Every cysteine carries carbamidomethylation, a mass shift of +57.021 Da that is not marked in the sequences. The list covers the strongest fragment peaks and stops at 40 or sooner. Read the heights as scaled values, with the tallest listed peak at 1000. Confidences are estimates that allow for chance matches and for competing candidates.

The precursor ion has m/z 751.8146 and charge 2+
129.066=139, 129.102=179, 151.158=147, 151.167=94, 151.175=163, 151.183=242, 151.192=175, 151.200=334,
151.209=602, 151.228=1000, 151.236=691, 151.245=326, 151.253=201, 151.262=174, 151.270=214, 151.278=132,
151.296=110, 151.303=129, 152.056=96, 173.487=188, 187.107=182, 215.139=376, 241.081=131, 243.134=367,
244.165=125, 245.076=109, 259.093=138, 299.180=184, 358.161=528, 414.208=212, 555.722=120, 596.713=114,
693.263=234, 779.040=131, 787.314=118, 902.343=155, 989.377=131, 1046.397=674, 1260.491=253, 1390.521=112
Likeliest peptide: IEDVGSDEEDDSGK[+8.0142]
How sure: secure
Modifications: a heavy SILAC label on K14
Monoisotopic mass: 1501.6147 Da
Explained intensity: 31%
Bond coverage: 8 of 13
Order not shown by the fragments: I1-E2, E8-D10, S12-K14
Peak assignments: a2 at 215.139, b2 at 243.134, y3 at 299.180, b3 at 358.161, y4 at 414.208, y7 at 787.314, y8 at 902.343, y9 at 989.377, y10 at 1046.397, y12 at 1260.491

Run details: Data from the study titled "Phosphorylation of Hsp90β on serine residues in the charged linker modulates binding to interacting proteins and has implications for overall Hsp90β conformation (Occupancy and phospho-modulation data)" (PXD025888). Organism of origin: Homo sapiens. Instrument for these spectra: Orbitrap Fusion.